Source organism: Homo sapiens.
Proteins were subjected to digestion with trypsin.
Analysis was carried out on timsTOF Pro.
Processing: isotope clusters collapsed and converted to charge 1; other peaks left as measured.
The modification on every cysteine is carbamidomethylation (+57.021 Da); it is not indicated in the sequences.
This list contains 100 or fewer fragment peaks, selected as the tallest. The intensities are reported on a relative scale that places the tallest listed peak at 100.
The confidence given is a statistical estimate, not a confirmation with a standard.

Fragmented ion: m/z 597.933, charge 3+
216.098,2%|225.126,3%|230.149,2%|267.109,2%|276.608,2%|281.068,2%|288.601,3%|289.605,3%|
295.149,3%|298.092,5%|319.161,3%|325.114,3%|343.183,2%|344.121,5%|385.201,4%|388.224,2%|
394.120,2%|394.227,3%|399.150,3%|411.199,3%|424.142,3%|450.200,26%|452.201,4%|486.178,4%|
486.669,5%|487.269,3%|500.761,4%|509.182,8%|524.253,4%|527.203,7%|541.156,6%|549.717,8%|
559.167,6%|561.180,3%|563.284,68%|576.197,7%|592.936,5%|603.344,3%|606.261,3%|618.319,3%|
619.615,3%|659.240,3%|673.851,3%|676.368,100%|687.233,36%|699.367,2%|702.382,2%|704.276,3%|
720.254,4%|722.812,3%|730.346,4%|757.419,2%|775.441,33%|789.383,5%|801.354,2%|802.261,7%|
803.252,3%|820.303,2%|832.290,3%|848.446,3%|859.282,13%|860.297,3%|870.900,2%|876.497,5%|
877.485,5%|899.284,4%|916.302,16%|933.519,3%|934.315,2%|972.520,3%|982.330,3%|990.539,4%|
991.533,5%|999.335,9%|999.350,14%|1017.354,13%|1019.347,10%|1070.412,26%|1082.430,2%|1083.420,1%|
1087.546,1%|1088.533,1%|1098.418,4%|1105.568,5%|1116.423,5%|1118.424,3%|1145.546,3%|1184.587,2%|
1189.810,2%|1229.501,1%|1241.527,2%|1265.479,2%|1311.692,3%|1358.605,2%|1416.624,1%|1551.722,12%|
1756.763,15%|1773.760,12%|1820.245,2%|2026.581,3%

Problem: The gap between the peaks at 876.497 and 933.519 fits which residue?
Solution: For a gap of 57.022, the match is glycine (G), with residue mass 57.021.

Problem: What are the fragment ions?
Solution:
mz,ion
319.161,y3 +DGK
450.200,y4 +M
563.284,y5 +L
676.368,y6 +I
775.441,y7 +V
388.224,y7++
876.497,y8 +T
933.519,y9 +G
990.539,y10 +G
1105.568,y11 +N[+0.9840]
298.092,b2 +CH
399.150,b3 +T
559.167,b4 +C
687.233,b5 +Q
344.121,b5++
802.261,b6 +N[+0.9840]
859.282,b7 +G
916.302,b8 +G
1017.354,b9 +T
509.182,b9++
1116.423,b10 +V
1229.501,b11 +I
757.419,y7-H2O
972.520,y10-H2O
1087.546,y11-H2O
1088.533,y11-NH3
541.156,b4-H2O
899.284,b8-NH3
999.335,b9-H2O
1098.418,b10-H2O
549.717,b10-H2O++
606.261,b11-H2O++
659.240,a5
216.098,int(GGT)
527.203,int(HTCQ)

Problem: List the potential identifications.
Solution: CHTCQN[+0.9840]GGTVILMDGK [0.99]